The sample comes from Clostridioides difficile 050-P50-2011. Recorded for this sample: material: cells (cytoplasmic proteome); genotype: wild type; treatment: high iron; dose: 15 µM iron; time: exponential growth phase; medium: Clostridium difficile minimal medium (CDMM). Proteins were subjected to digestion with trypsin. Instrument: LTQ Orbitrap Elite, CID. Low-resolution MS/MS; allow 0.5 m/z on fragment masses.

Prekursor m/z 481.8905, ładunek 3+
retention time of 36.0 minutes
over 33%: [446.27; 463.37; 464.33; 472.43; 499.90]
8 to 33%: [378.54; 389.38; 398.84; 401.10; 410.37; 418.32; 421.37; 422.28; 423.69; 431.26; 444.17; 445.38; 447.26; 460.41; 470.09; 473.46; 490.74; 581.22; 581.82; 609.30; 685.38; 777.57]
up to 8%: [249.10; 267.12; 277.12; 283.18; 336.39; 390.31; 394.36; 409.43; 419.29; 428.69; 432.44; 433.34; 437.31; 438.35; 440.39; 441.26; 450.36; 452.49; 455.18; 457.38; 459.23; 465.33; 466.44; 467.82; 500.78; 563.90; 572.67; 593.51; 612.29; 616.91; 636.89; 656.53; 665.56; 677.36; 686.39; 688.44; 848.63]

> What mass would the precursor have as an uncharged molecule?
1442.650 Da [(m/z − 1.00728) × 3].

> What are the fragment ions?
431.26: y4, 688.44: y6, 499.90: y8++, 581.22: y9++, 616.91: y10++, 665.56: y11++, 283.18: b4, 446.27: b5, 609.30: b6, 378.54: b7++, 418.32: y7++ or a5, 447.26: b5 isotope

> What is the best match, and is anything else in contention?
GGPAYYM[Oxidation]EQGLNK
Match probability: 98%
Alternative assignments: none found

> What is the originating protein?
Alanine:cation symporter family protein (KRQ00_001187, A0A9P3YNK2), residues 140 to 152 (other genes whose proteins hold it: 6).

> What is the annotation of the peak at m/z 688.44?
The annotation at m/z 688.44 is y6, which stands for the last 6 residues (EQGLNK), charge 1+.